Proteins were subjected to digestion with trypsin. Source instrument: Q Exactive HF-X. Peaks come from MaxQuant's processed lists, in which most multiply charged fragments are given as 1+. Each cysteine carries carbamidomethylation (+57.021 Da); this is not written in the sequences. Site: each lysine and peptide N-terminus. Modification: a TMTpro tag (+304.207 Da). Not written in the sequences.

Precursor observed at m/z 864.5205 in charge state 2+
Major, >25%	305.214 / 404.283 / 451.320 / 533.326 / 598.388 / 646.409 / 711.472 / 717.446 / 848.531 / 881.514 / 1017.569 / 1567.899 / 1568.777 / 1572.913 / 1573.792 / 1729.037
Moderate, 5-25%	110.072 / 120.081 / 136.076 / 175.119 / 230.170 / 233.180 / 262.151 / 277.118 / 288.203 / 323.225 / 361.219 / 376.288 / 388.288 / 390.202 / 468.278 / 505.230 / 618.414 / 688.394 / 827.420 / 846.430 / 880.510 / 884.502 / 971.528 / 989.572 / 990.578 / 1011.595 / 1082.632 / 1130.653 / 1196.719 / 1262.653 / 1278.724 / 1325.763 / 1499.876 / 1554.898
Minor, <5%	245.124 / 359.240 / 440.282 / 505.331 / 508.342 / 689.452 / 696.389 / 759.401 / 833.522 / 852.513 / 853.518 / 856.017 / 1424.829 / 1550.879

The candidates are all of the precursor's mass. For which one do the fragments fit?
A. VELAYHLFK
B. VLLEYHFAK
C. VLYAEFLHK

It's A: VELAYHLFK. Matched b and y ions by option: 13 for A, 2 for B and 4 for C.

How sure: 99%
Annotated peaks: immonium H (110.072), immonium F (120.081), immonium Y (136.076), cleaved tag (305.214), a1 (376.288), b1 (404.283), y1 (451.320), a2 (505.331), b2 (533.326), y2 (598.388), a3 (618.414), b3 (646.409), a4 (689.452), y3 (711.472), b4 (717.446), y4 (848.531), a5 (852.513), b5 (880.510), a6 (989.572), y5 (1011.595), b6 (1017.569), y6 (1082.632), b7 (1130.653)